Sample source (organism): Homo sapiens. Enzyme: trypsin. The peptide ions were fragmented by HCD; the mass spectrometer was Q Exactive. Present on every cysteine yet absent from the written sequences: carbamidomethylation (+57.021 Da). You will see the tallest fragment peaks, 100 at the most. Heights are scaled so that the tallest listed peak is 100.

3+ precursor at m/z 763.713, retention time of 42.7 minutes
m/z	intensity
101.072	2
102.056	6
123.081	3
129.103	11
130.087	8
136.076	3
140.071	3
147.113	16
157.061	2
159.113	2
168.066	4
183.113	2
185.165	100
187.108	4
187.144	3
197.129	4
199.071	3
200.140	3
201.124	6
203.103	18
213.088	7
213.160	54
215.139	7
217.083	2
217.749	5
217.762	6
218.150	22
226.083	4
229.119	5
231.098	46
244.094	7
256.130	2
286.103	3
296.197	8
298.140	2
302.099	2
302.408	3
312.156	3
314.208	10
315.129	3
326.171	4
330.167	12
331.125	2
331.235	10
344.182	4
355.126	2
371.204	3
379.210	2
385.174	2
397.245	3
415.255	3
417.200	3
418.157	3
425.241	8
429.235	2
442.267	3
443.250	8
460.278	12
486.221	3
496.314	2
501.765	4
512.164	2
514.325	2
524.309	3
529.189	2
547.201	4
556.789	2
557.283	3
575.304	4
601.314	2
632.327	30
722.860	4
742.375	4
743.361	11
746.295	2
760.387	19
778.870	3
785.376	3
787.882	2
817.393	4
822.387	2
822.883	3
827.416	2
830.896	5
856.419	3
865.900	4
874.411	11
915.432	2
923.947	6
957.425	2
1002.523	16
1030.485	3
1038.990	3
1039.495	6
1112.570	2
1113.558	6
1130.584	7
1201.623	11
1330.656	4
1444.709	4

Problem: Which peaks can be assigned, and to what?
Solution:
| m/z | ion |
|---|---|
| 147.113 | y1 +K |
| 218.150 | y2 +A |
| 331.235 | y3 +L |
| 460.278 | y4 +E |
| 575.304 | y5 +D |
| 632.327 | y6 +G |
| 760.387 | y7 +Q |
| 1002.523 | y8 +K[+114.0429] |
| 501.765 | y8++ |
| 1130.584 | y9 +Q |
| 1201.623 | y10 +A |
| 601.314 | y10++ |
| 1330.656 | y11 +E |
| 1444.709 | y12 +N |
| 722.860 | y12++ |
| 830.896 | y14++ +SE |
| 874.411 | y15++ +S |
| 923.947 | y16++ +V |
| 1038.990 | y18++ +TE |
| 213.160 | b2 +VL |
| 314.208 | b3 +T |
| 443.250 | b4 +E |
| 915.432 | b16++ |
| 129.103 | y1-H2O |
| 130.087 | y1-NH3 |
| 200.140 | y2-H2O |
| 201.124 | y2-NH3 |
| 442.267 | y4-H2O |
| 742.375 | y7-H2O |
| 743.361 | y7-NH3 |
| 1112.570 | y9-H2O |
| 1113.558 | y9-NH3 |
| 556.789 | y9-H2O++ |
| 778.870 | y13-NH3++ |
| 822.387 | y14-NH3++ |
| 865.900 | y15-NH3++ |
| 1030.485 | y18-NH3++ |
| 296.197 | b3-H2O |
| 425.241 | b4-H2O |
| 524.309 | b5-H2O |
| 827.416 | b8-H2O |
| 185.165 | a2 |
| 415.255 | a4 |
| 159.113 | internal VS-CO |
| 187.108 | internal VS |
| 187.144 | internal LT-CO |
| 197.129 | internal LT-H2O |
| 199.071 | internal SE-H2O |
| 203.103 | internal TE-CO |
| 213.088 | internal TE-H2O |
| 215.139 | internal LT |
| 217.083 | internal SE |
| 226.083 | internal EN-H2O |
| 229.119 | internal EV |
| 231.098 | internal TE |
| 244.094 | internal EN |
| 302.099 | internal GDE |
| 312.156 | internal TEV-H2O |
| 315.129 | internal NEA |
| 326.171 | internal LTE-H2O |
| 330.167 | internal TEV |
| 331.125 | internal SEN |
| 344.182 | internal LTE |
| 371.204 | internal QK[+114.0429] |
| 417.200 | internal TEVS |
| 418.157 | internal SSEN |
| 101.072 | Imm-Q |
| 102.056 | Imm-E |
| 822.883 | y14-NH3++ iso1 |
| 1039.495 | y18++ iso1 |

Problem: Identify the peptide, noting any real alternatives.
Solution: VLTEVSSENEAQK[+114.0429]QGDELAK (99%)

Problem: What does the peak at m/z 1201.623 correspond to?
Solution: m/z 1201.623 corresponds to y10, i.e. the last 10 residues (AQKQGDELAK), charge 1+.